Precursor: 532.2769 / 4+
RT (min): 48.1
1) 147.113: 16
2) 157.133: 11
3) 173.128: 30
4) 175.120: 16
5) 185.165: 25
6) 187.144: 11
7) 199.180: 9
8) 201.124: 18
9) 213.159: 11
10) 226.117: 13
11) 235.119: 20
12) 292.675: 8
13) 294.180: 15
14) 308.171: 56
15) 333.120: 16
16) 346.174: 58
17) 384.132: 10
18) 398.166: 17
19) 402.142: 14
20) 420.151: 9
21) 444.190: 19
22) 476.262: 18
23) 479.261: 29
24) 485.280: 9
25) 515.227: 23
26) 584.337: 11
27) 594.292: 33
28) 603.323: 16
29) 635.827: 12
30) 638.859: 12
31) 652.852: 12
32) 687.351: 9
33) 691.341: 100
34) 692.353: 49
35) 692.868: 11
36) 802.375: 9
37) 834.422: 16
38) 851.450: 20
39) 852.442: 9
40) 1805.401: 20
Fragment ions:
y(6): 691.341
y(6)++: 346.174
b(3): 308.171
y(5): 594.292
y(4): 479.261
internal HP: 235.119
b(5): 476.262
internal PDGQ: 398.166
b(8): 834.422
b(12)++: 603.323
y(1): 147.113
y(2): 294.180
b(13)++: 652.852
y(16)-H2O++: 852.442
b(7): 687.351
Top hit: IGHPAPNFKATAVMPDGQFK
Match confidence: very strong, 99%
Competing matches: nothing close
Modified residues: none
Molecular formula: C97H148N26O26S
Calculated mass: 2125.0779 Da
Explained intensity: 52%
Backbone bonds with an ion: 11 of 19
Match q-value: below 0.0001
From protein: Peroxiredoxin-1 (PRDX1, Q06830)
Protein positions: 8-27
Protein's organism: Homo sapiens

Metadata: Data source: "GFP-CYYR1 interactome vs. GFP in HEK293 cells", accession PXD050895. The biological material was derived from Homo sapiens. Experimental condition: strain: HEK293; material: cell lysate; extract: GFP-Trap affinity pull-down. Peptides were produced with trypsin as the protease. Fragmentation was carried out by HCD, with Q Exactive HF-X as the instrument.